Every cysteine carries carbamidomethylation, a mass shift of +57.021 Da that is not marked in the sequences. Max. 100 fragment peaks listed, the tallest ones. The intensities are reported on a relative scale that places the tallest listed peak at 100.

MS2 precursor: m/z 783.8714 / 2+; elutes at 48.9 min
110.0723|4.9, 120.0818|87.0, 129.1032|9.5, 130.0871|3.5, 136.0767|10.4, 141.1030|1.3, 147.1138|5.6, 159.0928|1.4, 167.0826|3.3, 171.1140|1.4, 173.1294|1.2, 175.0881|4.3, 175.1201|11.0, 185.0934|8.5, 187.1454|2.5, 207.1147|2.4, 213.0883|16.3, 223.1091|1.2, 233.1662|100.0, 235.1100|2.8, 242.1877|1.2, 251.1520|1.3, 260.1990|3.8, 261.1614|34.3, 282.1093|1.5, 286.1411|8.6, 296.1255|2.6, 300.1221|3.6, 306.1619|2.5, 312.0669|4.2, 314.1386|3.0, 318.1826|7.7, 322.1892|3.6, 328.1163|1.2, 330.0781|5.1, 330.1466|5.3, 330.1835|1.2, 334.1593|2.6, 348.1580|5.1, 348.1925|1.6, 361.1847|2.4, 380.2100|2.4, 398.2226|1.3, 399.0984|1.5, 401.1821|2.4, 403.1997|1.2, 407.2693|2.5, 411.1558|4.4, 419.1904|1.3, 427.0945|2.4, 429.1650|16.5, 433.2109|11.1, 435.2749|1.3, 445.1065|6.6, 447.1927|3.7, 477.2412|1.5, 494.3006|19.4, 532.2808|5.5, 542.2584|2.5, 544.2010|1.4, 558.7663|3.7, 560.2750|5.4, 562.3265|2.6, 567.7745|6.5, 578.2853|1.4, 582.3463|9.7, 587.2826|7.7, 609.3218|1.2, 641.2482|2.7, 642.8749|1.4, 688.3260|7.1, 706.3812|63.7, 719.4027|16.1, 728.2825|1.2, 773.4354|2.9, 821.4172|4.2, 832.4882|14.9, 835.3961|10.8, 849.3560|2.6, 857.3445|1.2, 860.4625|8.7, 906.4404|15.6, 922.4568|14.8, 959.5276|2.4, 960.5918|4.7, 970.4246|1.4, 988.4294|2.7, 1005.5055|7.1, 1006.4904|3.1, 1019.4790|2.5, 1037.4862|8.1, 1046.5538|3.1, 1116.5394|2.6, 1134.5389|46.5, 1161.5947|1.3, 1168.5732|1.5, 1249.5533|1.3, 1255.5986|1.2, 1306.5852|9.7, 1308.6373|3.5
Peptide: FLGDPDTDPDSFLK
ID confidence: 99%
Mods: none | Formula: C71H103N15O25 | Monoisotopic mass: 1565.7250 Da | Bond coverage: 12 of 13 | From protein: Glutathione hydrolase 7 (GGT7, Q9UJ14) | Protein positions: 50-63 | Taxon: Homo sapiens
Fragment annotation: {"y1+": 147.11, "y2+": 260.20, "y3+": 407.27, "y4+": 494.30, "y5+": 609.32, "y6+": 706.38, "y7+": 821.42, "y8+": 922.46, "y9+": 1037.49, "y10+": 1134.54, "y10++": 567.77, "y12+": 1306.59, "b2+": 261.16, "b3+": 318.18, "b4+": 433.21, "y1-H2O+": 129.10, "y1-NH3+": 130.09, "y2-H2O+": 242.19, "y9-H2O+": 1019.48, "y10-H2O++": 558.77, "a2+": 233.17, "int LG": 171.11, "int DP-CO": 185.09, "int SF-CO": 207.11, "int DP": 213.09, "int SF": 235.11, "int PDS-H2O": 282.11, "int LGD": 286.14, "int PDT-H2O": 296.13, "int PDS": 300.12, "int PDT": 314.14, "int DPD": 328.12, "int SFL-H2O": 330.18, "int SFL": 348.19, "int DPDT": 429.17, "int PDSF": 447.19, "int PDSFL": 560.28, "int PDTDPD": 641.25, "imm(F)": 120.08}

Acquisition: Origin (species): Homo sapiens. Spectra were acquired by HCD fragmentation.